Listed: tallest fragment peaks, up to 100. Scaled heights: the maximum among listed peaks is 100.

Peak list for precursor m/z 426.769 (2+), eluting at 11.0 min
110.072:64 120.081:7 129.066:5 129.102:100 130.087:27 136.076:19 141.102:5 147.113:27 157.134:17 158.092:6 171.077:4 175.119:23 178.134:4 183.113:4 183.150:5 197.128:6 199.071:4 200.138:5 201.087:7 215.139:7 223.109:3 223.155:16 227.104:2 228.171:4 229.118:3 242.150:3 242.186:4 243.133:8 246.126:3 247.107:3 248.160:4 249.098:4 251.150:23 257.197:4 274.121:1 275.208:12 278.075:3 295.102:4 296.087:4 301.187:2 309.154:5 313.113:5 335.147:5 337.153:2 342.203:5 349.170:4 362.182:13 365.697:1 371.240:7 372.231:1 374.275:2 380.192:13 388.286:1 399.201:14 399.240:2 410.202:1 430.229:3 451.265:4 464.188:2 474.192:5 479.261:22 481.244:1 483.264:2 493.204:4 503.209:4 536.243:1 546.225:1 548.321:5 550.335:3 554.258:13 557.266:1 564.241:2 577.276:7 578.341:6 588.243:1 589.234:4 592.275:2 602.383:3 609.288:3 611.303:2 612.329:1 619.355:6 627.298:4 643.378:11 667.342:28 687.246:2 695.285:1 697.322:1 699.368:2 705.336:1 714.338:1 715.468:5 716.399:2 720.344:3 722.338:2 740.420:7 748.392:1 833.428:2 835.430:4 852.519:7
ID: HLEVVKK (confidence 0.99)
PTMs: none; Calculated monoisotopic mass: 851.5229 Da; Share of listed intensity explained: 47%; Taxon: Apis mellifera
Labelled peaks: 147.113 [y_1], 275.208 [y_2], 374.275 [y_3], 602.383 [y_5], 715.468 [y_6], 251.150 [b_2], 380.192 [b_3], 479.261 [b_4], 129.102 [y_1-H2O], 130.087 [y_1-NH3], 257.197 [y_2-H2O], 362.182 [b_3-H2O], 223.155 [a_2], 451.265 [a_4], 342.203 [internal LEV], 110.072 [Imm-H]

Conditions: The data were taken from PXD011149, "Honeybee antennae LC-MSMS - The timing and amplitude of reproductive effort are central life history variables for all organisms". Sample from Apis mellifera. Digestion protease: trypsin. Data were collected on Q Exactive.